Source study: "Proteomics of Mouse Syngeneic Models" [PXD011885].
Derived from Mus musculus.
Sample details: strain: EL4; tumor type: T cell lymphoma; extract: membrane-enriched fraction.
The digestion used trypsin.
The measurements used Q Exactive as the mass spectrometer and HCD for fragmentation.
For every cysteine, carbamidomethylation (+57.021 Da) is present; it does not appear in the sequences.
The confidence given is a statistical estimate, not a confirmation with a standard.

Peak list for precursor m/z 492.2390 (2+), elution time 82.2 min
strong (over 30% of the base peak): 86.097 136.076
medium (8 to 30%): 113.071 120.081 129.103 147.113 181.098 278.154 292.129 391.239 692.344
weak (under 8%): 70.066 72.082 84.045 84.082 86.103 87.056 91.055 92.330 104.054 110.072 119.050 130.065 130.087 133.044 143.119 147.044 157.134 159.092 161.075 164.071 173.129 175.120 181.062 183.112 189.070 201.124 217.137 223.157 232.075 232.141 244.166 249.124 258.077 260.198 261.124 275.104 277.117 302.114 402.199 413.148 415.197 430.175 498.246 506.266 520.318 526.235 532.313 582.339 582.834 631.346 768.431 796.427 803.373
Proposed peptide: YQWDIMK (confident)
Mods: none; Monoisotopic mass: 982.4582 Da; Bond coverage: 5 of 6; Protein: Leucine--tRNA ligase, cytoplasmic (Lars1, Q8BMJ2); Species: Mus musculus; Precursor neutral mass: 982.463 Da
Matched peaks:
136.076 immonium Y
86.097 immonium L/I
692.344 y5+
147.113 y1+
278.154 y2+
129.103 y1-H2O+
292.129 b2+
391.239 y3+
803.373 y6-NH3+
130.087 y1-NH3+
415.197 int(WDI)
84.082 immonium K-NH3
302.114 int(WD)
506.266 y4+
104.054 immonium M
159.092 immonium W
275.104 b2-NH3+
261.124 y2-NH3+
84.045 immonium Q-NH3
430.175 int(QWD)